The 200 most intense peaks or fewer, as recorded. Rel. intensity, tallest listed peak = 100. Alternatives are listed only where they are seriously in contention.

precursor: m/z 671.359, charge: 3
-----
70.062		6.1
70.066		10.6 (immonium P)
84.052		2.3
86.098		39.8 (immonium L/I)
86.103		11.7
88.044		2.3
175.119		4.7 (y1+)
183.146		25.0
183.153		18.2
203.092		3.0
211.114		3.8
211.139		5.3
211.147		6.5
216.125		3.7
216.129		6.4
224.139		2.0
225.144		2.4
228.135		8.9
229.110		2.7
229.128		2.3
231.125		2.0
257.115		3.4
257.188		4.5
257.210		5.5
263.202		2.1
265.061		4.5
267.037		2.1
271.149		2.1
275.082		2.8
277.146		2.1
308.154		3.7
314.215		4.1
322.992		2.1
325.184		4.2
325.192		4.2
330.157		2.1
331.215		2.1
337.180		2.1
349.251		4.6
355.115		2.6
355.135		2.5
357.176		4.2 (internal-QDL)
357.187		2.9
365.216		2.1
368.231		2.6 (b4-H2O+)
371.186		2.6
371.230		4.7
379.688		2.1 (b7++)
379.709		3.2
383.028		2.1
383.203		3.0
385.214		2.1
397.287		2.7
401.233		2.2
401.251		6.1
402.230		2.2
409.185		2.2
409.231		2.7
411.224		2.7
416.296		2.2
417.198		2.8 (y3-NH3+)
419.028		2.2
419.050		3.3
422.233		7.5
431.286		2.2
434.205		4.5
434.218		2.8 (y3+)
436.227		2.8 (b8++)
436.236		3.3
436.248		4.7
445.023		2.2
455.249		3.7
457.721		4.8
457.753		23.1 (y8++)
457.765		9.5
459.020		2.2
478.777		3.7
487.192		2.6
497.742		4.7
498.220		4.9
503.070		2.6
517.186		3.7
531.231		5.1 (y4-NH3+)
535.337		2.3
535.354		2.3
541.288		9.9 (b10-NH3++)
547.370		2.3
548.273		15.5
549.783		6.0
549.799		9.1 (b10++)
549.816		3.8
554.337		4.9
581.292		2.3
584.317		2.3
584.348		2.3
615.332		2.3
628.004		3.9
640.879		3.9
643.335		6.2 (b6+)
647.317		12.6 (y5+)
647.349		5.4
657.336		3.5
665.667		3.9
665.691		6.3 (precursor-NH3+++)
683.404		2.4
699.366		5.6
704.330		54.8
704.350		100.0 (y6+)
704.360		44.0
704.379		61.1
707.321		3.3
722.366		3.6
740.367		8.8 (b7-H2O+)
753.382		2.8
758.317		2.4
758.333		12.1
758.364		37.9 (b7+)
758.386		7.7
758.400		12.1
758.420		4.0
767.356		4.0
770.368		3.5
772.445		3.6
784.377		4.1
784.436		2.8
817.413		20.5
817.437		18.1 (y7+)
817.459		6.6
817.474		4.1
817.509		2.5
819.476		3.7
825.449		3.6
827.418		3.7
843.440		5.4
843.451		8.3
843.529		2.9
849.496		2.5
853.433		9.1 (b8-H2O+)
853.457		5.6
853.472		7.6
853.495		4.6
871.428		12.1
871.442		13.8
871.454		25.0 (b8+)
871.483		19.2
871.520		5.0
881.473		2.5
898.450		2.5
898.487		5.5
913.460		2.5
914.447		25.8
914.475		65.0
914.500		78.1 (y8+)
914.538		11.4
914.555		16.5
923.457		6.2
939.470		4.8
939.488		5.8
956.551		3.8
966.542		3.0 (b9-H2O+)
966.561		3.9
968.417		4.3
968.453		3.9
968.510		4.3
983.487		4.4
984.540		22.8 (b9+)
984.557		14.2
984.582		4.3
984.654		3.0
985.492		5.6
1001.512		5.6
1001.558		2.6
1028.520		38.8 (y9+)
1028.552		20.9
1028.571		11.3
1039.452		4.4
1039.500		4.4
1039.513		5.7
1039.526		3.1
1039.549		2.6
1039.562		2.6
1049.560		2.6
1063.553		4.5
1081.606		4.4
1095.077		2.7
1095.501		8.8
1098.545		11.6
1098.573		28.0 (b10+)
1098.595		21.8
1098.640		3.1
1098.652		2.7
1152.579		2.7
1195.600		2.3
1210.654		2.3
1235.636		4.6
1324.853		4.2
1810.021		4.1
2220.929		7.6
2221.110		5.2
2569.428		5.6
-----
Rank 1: LSKGEQDLLNPIGVNC[+57.0215]VR
Chance of being right: 0.99
Modified residues: carbamidomethylation on C16; Calculated mass: 2011.0521 Da; Observed mass: 2011.055 Da; Order not shown by the fragments: L1-Q6, V14-N15, C16-V17

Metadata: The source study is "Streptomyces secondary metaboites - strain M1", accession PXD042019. The sample was taken from Streptomyces globisporus. Sample details: strain: M1 (rhizosphere isolate); material: mycelium (intracellular proteins); time: 3 days; extract: tryptic/Lys-C peptides of TCA-precipitated protein. Protein digestion was performed with trypsin. Note that the instrument was TripleTOF 5600.